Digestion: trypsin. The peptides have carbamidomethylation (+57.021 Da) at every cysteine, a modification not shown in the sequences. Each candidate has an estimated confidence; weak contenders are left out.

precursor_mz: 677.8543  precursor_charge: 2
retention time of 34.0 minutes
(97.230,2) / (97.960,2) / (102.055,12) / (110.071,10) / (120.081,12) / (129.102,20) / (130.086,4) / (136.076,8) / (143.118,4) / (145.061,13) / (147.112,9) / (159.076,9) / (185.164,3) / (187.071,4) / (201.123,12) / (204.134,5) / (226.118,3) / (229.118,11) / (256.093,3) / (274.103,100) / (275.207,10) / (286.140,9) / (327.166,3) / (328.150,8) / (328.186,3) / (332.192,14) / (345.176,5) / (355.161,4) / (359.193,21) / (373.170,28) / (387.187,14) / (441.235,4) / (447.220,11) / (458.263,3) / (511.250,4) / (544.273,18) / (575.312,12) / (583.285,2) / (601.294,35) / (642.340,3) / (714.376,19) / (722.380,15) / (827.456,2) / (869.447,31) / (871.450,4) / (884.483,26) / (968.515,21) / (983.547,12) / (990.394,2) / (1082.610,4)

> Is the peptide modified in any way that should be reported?
No, nothing to report.

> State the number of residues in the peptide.
13 residues long.

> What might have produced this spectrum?
TGDIVFFGAGDKK (prob. 99%)

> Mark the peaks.
147.112 (y1) | 275.207 (y2) | 575.312 (y6) | 722.380 (y7) | 869.447 (y8) | 968.515 (y9) | 159.076 (b2) | 274.103 (b3) | 387.187 (b4) | 129.102 (y1-H2O) | 130.086 (y1-NH3) | 256.093 (b3-H2O) | 359.193 (a4) | 201.123 (int. DI-CO) | 229.118 (int. DI) | 286.140 (int. GDI) | 328.186 (int. DIV) | 120.081 (imm. F)

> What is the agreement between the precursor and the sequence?
Taking 677.8537 as the calculated m/z, the error equals +0.9 ppm.

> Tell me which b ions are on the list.
b2, b3 and b4.

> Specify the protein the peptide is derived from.
Aspartate--tRNA(Asp/Asn) ligase (aspS, A0A2T6SKF6, Helicobacter pylori), residues 385 to 397.